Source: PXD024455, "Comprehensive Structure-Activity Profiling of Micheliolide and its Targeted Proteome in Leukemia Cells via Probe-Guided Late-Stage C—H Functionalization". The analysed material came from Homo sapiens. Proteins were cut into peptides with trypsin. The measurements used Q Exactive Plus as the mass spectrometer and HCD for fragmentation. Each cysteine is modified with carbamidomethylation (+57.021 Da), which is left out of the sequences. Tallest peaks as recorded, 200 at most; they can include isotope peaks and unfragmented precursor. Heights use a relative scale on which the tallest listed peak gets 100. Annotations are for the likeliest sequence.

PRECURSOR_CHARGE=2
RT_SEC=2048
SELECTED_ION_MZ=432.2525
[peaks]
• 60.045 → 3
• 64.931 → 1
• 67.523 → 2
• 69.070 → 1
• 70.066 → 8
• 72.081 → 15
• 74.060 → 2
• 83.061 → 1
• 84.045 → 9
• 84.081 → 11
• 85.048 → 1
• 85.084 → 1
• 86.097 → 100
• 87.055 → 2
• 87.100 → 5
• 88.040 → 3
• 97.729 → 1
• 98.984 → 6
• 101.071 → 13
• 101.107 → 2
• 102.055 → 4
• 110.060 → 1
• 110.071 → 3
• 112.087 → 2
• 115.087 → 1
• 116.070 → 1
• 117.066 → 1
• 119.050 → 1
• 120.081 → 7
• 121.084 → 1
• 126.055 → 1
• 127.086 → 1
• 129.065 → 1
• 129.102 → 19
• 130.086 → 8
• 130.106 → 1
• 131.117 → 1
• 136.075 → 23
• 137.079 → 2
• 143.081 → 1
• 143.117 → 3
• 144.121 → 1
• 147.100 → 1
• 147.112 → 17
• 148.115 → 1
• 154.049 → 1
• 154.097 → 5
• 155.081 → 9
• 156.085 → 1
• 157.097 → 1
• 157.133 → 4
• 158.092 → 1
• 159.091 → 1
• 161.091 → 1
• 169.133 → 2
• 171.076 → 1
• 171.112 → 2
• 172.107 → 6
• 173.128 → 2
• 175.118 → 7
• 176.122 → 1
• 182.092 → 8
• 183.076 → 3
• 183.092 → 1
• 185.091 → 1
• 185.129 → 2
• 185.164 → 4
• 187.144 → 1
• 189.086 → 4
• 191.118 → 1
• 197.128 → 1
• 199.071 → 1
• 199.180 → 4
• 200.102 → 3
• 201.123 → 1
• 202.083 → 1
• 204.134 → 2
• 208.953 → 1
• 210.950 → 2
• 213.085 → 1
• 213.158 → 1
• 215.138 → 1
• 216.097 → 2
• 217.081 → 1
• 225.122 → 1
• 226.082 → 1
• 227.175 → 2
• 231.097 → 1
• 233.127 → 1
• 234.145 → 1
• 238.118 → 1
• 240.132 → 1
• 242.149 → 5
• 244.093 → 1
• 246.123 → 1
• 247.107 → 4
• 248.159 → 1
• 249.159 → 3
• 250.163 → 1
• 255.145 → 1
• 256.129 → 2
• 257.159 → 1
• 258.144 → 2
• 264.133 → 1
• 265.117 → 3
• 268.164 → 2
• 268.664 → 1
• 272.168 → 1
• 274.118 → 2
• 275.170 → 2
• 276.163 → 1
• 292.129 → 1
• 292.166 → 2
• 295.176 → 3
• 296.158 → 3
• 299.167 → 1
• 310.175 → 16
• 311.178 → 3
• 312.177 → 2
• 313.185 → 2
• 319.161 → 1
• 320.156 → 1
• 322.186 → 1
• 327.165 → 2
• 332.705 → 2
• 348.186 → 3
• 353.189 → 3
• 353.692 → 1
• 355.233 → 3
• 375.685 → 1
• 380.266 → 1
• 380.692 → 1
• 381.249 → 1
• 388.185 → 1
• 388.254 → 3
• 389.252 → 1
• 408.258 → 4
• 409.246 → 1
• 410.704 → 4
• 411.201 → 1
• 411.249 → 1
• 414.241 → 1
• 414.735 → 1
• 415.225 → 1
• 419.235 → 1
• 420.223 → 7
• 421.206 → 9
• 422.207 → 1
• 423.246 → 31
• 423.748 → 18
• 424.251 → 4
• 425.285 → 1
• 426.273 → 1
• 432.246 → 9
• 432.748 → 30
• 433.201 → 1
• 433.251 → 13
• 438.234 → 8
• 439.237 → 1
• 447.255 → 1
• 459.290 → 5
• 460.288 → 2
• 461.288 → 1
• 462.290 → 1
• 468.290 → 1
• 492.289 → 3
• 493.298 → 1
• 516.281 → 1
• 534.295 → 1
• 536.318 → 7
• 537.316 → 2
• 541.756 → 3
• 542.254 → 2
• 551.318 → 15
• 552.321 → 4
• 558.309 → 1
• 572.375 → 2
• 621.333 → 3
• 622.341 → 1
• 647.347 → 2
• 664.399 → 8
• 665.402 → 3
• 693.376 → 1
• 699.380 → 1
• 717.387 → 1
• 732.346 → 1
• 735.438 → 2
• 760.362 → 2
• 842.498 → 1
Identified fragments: 86.10 (imm L/I), 423.25 (prec-H2O²⁺), 136.08 (imm Y), 129.10 (y1-H2O), 423.75 (prec-H2O²⁺ M+1), 147.11 (y1), 310.18 (y2), 551.32 (y4), 101.07 (a1), 84.08 (imm K-NH3), 84.05 (imm Q-NH3), 421.21 (y3-NH3), 130.09 (y1-NH3), 438.23 (y3), 664.40 (y5), 182.09 (b2-H2O), 420.22 (y3-H2O), 536.32 (b5-H2O), 172.11 (a2), 242.15 (internal LQ), 87.10 (imm L/I M+1), 408.26 (b4-H2O), 552.32 (y4 M+1), 424.25 (prec-H2O²⁺ M+2), 157.13 (internal AL-CO), 199.18 (internal LL-CO), 200.10 (b2), 295.18 (b3-H2O), 183.08 (b2-NH3), 311.18 (y2 M+1), 665.40 (y5 M+1), 355.23 (internal LLQ), 296.16 (b3-NH3), 735.44 (y6), 185.13 (internal AL), 332.71 (y5²⁺), 313.19 (b3), 227.18 (internal LL), 101.11 (imm K), 137.08 (imm Y M+1), 292.17 (y2-H2O), 276.16 (y4²⁺), 699.38 (b6-H2O), 292.13 (internal QY), 409.25 (b4-NH3), 439.24 (y3 M+1), 264.13 (internal QY-CO), 717.39 (b6), 534.30 (y4-NH3), 422.21 (y3-NH3 M+1), 148.12 (y1 M+1), 426.27 (b4), 130.11 (y1-H2O M+1), 85.05 (imm Q-NH3 M+1), 85.08 (imm K-NH3 M+1)
Hits:
- QALLQYK | confident, 99%
PTMs: none; Molecular formula: C40H66N10O11; Error: -0.9 ppm; Share of listed intensity explained: 60%; From protein: Peptidyl-prolyl cis-trans isomerase FKBP4 (FKBP4, Q02790); Species: Homo sapiens; Observed mass: 862.490 Da; Residues whose order the peaks leave open: none